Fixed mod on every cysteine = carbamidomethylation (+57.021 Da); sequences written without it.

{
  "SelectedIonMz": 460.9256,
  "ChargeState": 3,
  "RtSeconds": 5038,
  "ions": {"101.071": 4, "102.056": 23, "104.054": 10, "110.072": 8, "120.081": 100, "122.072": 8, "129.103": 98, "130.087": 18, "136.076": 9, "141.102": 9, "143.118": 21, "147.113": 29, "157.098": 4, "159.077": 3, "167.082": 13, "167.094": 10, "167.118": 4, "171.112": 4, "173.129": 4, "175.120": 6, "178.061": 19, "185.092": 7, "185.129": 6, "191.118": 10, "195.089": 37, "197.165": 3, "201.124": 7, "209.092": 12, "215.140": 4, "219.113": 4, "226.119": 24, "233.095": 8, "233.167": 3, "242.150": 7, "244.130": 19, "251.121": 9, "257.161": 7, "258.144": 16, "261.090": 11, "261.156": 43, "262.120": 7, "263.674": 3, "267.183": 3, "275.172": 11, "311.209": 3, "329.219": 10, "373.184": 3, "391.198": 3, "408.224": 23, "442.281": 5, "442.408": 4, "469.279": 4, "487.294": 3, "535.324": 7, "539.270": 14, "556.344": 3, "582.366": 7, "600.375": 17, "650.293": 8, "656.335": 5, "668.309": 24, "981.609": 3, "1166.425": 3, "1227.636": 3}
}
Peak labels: 147.11 (y1), 261.16 (y2), 408.22 (y3), 539.27 (y4), 668.31 (y5), 391.20 (y6++), 329.22 (b3), 600.38 (b6), 129.10 (y1-H2O), 130.09 (y1-NH3), 244.13 (y2-NH3), 650.29 (y5-H2O), 311.21 (b3-H2O), 582.37 (b6-H2O), 143.12 (int GI-CO), 159.08 (int TG), 171.11 (int GI), 173.13 (int TV-CO), 201.12 (int TV), 215.14 (int IT), 233.10 (int EM-CO), 261.09 (int EM), 262.12 (int FN), 102.06 (imm(E)), 104.05 (imm(M)), 120.08 (imm(F))
Sequences that fit:
  KTVITGIEMFNK [99%]
Modifications: none; Calculated monoisotopic mass: 1379.7483 Da; Mass error: +4.8 ppm; Matched intensity: 63%; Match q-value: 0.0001; Protein match: Elongation factor Tu (tuf, A0AA87NW34); Residues: 254-265; Measured neutral mass: 1379.755 Da; Residues the ladder does not order: K1-V3, I4-G6

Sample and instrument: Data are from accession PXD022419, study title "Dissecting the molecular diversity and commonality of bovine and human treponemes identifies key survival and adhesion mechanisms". Sample details: organism: Treponema sp. T19; material: cell pellet. Proteolysis: trypsin. For these measurements the instrument was Q Exactive.